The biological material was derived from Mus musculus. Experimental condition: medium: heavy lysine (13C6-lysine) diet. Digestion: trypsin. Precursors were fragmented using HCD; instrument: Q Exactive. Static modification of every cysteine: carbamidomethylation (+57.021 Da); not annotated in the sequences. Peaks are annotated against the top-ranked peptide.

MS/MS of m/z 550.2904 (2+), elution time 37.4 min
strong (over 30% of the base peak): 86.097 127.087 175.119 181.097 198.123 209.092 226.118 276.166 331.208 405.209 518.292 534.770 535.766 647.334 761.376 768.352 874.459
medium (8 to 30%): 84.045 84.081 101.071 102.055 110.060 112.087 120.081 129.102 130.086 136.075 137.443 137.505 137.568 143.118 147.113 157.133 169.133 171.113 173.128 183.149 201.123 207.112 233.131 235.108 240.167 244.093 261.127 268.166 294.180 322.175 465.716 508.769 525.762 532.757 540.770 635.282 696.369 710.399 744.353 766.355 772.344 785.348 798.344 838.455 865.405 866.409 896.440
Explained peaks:
mz,ion
175.119,y1 +R
276.166,y2 +T
405.209,y3 +E
518.292,y4 +I
647.334,y5 +E
761.376,y6 +N
874.459,y7 +L
226.118,b2 +(+26.02)-QA
744.353,y6-NH3
209.092,b2-NH3
322.175,b3-NH3
127.087,a1
198.123,a2
244.093,int. NE
84.045,E-H2O immonium
86.097,L/I immonium
101.071,Q immonium
102.055,E immonium
112.087,R-NH3 immonium
First choice: (+26.02)-QALNEIETR (0.70) or something else (0.30)
Precursor neutral mass: 1098.566 Da